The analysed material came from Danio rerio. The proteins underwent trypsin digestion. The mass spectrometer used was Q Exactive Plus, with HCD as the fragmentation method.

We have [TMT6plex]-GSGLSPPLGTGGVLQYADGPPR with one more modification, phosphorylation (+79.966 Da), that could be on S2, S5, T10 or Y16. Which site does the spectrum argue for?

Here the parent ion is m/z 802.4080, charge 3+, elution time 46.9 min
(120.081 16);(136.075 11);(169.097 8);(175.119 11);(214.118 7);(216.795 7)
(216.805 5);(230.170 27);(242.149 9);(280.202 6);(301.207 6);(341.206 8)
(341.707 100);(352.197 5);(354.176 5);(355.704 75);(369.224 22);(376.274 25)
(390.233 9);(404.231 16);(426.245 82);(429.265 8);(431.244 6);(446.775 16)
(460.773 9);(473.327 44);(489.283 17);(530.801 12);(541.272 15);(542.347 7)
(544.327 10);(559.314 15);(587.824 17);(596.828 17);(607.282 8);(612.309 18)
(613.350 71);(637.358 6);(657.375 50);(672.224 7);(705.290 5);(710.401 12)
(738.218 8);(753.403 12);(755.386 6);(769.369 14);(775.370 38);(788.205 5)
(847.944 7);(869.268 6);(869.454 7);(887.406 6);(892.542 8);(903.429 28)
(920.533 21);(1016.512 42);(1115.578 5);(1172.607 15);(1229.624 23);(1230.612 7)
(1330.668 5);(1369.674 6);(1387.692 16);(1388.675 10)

The modification is placed on S5, which gives [TMT6plex]-GSGLS[Phospho]PPLGTGGVLQYADGPPR. S5, not S2, is consistent with b3 at 431.244 and b4 at 544.327. There is a fit between y17²⁺ at 847.944, y13 at 1330.668 and y14 at 1387.692 and S5, and none between y17²⁺ at 847.944, y13 at 1330.668 and y14 at 1387.692 and T10. Take y7 at 775.370, y8 at 903.429 and y12 at 1229.624: this evidence fits S5 and not Y16.

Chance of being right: 99%
Ions assigned:
y4 426.245
b5-H3PO4 613.350
y9 1016.512
y7 775.370
y8 903.429
tag ion 230.170
y12 1229.624
y3 369.224
b8-H3PO4 920.533
y6 612.309
y14 1387.692
y11 1172.607
y5 541.272
b6-H3PO4 710.401
y1 175.119
immonium Y 136.075
b4 544.327
internal-LQ 242.149
y17²⁺ 847.944
internal-GGV 214.118
b3 431.244
y14-H2O 1369.674
y10 1115.578
y3-NH3 352.197
y13 1330.668